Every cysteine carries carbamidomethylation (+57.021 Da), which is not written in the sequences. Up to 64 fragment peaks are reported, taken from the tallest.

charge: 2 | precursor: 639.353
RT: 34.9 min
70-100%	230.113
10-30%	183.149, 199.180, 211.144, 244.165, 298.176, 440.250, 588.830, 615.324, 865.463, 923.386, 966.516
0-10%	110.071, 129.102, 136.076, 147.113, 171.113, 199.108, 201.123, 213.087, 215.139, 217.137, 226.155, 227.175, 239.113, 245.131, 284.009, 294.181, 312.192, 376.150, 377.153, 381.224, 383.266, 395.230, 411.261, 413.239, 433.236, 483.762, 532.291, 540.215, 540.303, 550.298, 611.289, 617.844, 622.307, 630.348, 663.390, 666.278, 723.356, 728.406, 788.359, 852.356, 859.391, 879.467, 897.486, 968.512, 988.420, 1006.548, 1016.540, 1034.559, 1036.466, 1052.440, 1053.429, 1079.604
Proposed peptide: TPITHISFHPK (prob. 99%)
Modified residues: none
Chemical formula: C60H92N16O15
From protein: U3 small nucleolar RNA-associated protein 4 homolog (UTP4, Q969X6)
Protein positions: 581-591
Species: Homo sapiens
Measured neutral mass: 1276.691 Da
Order taken from the database: S7-F8
What each peak is: 244.165 (y2), 966.516 (y8), 865.463 (y7), 588.830 (y10 2+), 615.324 (y5), 728.406 (y6), 199.108 (b2), 483.762 (y8 2+), 630.348 (precursor-H2O 2+), 110.071 (Imm-H), 226.155 (y2-H2O), 129.102 (y1-H2O), 171.113 (a2), 312.192 (b3), 147.113 (y1), 540.303 (y9 2+), 1079.604 (y9), 413.239 (b4), 294.181 (b3-H2O), 879.467 (b8-H2O), 433.236 (y7 2+), 550.298 (b5), 381.224 (y3), 1016.540 (b9-H2O), 395.230 (b4-H2O), 897.486 (b8), 532.291 (b5-H2O)

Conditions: The biological material was derived from Homo sapiens. Precursor fragmentation: HCD.